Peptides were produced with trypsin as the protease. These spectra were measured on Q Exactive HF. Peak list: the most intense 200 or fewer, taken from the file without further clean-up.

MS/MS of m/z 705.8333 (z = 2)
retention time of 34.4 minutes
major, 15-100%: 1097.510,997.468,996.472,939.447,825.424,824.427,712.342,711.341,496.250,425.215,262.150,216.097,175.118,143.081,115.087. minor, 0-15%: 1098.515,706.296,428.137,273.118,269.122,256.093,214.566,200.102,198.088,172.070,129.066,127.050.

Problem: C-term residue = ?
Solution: R, arginine.

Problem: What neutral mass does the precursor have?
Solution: Computed: 1409.652 Da. Method: (m/z − 1.00728) × 2.

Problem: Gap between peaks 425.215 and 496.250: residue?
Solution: The interval measures 71.035 and matches alanine (A), residue mass 71.037.

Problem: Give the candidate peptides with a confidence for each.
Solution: AAGNTGDISQAYSR
Estimated confidence: firm

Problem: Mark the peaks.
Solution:
175.12: y1
262.15: y2
425.22: y3
496.25: y4
711.34: y6
824.43: y7
939.45: y8
996.47: y9
1097.51: y10
143.08: b2
200.10: b3
115.09: a2
129.07: int. AG
172.07: int. GN
198.09: int. NT-H2O
216.10: int. NT
273.12: int. GNT
712.34: y6 M+1
825.42: y7 M+1
997.47: y9 M+1
1098.52: y10 M+1